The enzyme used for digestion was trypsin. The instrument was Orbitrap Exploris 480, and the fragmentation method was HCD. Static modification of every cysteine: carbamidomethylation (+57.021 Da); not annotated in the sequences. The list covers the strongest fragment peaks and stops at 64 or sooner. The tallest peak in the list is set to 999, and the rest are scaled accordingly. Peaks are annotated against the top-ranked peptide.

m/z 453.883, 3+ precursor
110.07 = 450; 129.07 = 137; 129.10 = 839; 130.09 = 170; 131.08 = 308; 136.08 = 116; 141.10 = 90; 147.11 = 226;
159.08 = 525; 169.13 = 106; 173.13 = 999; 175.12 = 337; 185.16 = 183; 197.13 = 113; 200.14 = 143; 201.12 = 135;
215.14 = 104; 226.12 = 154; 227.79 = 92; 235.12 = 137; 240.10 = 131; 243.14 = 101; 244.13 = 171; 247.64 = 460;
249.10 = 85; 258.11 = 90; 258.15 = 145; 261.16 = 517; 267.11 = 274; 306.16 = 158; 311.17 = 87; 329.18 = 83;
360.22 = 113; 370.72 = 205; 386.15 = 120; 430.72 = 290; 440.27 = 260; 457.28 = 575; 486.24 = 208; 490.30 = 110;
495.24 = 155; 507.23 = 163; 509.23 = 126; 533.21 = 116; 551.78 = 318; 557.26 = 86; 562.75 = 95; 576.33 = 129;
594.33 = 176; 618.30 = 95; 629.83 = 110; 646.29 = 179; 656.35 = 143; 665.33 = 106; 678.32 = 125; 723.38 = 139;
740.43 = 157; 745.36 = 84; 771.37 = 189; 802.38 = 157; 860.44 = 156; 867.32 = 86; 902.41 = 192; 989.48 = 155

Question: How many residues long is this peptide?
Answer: Number of residues: 11.

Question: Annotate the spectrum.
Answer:
175.12: y1
440.27: y3
656.35: y5
771.37: y6
902.41: y7
201.12: b2
507.23: y8-NH3++
173.13: a2
110.07: immonium H

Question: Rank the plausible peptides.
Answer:
* SIEQMDTDHKR: 98%
Likely also present: TGVIEHEHPVNK (3+, m/z 453.90): y1 147.11, b2 159.08, b3 258.15, y2 261.16, y3 360.22, y4 457.28, y5 594.33, y6 723.38, y7 860.44, y8 989.48